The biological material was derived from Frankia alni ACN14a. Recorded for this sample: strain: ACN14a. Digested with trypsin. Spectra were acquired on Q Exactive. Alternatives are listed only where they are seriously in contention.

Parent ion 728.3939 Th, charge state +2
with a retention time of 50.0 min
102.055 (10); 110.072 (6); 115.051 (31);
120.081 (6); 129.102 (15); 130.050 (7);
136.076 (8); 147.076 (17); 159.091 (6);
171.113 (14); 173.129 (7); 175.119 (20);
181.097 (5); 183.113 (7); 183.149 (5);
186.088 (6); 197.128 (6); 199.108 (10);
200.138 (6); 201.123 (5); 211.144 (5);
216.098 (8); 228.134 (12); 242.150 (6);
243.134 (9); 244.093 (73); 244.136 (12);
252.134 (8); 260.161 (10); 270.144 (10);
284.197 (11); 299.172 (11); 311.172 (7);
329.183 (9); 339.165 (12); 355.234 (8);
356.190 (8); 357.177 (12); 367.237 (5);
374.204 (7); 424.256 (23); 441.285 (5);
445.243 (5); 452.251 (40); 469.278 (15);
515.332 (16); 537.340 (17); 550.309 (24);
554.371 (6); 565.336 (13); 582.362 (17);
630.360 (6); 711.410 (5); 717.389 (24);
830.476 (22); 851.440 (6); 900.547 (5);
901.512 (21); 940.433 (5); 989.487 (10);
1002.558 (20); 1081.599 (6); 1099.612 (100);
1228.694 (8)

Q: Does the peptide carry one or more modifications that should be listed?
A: Negative.

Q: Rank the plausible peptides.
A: GGELPTALSDQVLR (prob. 0.99)

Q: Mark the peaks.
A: 102.055 = immonium E, 115.051 = b2, 171.113 = internal PT-28, 173.129 = internal LS-28, 175.119 = y1, 181.097 = internal PT-18, 183.113 = internal LS-18, 183.149 = internal LP-28, 199.108 = internal PT, 200.138 = internal QV-28, 201.123 = internal LS, 211.144 = internal LP, 216.098 = a3, 228.134 = internal QV, 243.134 = internal EL, 244.093 = b3, 252.134 = internal PTA-18, 270.144 = internal PTA, 329.183 = a4, 339.165 = b4-18, 357.177 = b4, 515.332 = y4, 550.309 = y10^2+, 630.360 = y5, 717.389 = y6, 830.476 = y7, 901.512 = y8, 1002.558 = y9, 1081.599 = y10-18, 1099.612 = y10

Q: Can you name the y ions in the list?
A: y1, y4, y5, y6, y7, y8, y9 and y10.

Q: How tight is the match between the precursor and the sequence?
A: The mass error is +0.2 ppm, as the calculated m/z is 728.3937.